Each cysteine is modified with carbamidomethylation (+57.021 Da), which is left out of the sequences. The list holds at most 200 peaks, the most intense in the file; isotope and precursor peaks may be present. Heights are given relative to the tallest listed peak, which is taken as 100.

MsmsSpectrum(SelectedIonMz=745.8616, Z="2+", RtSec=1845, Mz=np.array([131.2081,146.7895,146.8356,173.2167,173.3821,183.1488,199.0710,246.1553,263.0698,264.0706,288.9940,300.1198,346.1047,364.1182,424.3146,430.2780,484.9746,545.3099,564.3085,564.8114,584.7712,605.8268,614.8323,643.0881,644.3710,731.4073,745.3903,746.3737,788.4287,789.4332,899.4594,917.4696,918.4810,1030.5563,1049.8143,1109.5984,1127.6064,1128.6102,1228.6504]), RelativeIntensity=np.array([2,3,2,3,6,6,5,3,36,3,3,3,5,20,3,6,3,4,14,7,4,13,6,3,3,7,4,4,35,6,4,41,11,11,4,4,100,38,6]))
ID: M[Oxidation]DTPIEGSVDAIAR - 99%
Elemental formula: C61H103N17O24S
Theoretical neutral mass: 1489.7083 Da
Error: +0.3 ppm
Share of listed intensity explained: 89%
Bond coverage: 10 of 13
Protein: Putative hydrolase YutF (yutF, A0A0D8FXI2)
Position in protein: 14-27
Taxon: Ferrimicrobium acidiphilum
Measured neutral mass: 1489.709 Da
Annotated peaks: 199.0710 b2-CH4SO, 246.1553 y2, 263.0698 b2, 264.0706 b2 isotope, 300.1198 b3-CH4SO, 346.1047 b3-H2O, 364.1182 b3, 430.2780 y4, 545.3099 y5, 564.3085 y11^2+, 564.8114 y11^2+ isotope, 605.8268 y12-H2O^2+, 614.8323 y12^2+, 644.3710 y6, 731.4073 y7, 788.4287 y8, 789.4332 y8 isotope, 899.4594 y9-H2O, 917.4696 y9, 918.4810 y9 isotope, 1030.5563 y10, 1109.5984 y11-H2O, 1127.6064 y11, 1128.6102 y11 isotope, 1228.6504 y12

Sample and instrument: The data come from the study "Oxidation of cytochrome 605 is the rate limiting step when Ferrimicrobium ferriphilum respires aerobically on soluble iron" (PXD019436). Material from Ferrimicrobium acidiphilum DSM 19497 was analysed. Recorded for this sample: strain: DSM 19497; material: cells. Digestion was done with trypsin. MS2 spectra: HCD, acquired on Orbitrap Fusion.